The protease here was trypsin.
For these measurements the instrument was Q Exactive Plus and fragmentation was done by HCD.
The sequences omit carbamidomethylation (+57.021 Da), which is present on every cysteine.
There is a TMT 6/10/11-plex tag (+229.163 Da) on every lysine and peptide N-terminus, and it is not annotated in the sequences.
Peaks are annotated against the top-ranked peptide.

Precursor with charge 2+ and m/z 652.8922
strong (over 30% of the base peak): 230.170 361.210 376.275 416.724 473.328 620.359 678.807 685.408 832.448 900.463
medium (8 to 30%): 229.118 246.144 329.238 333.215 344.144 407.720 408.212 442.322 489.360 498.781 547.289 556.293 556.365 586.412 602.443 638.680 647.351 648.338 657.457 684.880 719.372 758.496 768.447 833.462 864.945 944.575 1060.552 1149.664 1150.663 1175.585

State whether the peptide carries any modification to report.
No, nothing to report.

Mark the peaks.
m/z 376.28: y1 +K
m/z 473.33: y2 +P
m/z 586.41: y3 +L
m/z 758.50: y5 +TA
m/z 944.58: y6 +W
m/z 361.21: b1 +M
m/z 547.29: b2 +W
m/z 648.34: b3 +T
m/z 719.37: b4 +A
m/z 333.22: a1
m/z 230.17: tag ion

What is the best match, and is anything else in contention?
1. MWTALPK (0.99)

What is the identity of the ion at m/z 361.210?
The ion b1 gives the peak at m/z 361.210; it corresponds to the first residue (M), charge 1+.

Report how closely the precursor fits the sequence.
Error in ppm: -2.3 (calculated m/z 652.8937).

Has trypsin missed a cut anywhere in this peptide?
The peptide contains none.

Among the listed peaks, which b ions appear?
b1, b2, b3 and b4.